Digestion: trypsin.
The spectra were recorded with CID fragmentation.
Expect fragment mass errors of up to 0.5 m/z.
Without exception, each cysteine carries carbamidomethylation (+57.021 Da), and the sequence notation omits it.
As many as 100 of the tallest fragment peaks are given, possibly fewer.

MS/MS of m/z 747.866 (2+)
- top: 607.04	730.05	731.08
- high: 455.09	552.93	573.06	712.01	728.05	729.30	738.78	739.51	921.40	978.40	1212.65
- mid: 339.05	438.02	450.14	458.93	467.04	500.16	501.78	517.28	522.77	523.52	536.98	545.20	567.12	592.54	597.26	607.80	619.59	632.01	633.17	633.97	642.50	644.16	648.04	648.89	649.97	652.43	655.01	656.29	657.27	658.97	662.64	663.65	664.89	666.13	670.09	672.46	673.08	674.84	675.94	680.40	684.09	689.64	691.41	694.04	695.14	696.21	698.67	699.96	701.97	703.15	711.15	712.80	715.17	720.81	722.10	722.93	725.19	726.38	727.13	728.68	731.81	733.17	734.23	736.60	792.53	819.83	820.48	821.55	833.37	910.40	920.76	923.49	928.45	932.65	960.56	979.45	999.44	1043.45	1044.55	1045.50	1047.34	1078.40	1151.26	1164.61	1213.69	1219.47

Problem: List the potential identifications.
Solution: IGCSVGTGPVDAAYK
Certainty: 0.99

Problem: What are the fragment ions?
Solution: {"517.28": "b5", "567.12": "y5", "657.27": "b7-H2O", "666.13": "y6", "738.78": "parent-H2O++", "820.48": "y8", "821.55": "y8 isotope", "910.40": "b10-H2O", "921.40": "y9", "928.45": "b10", "978.40": "y10", "979.45": "y10 isotope", "1043.45": "b11", "1164.61": "y12"}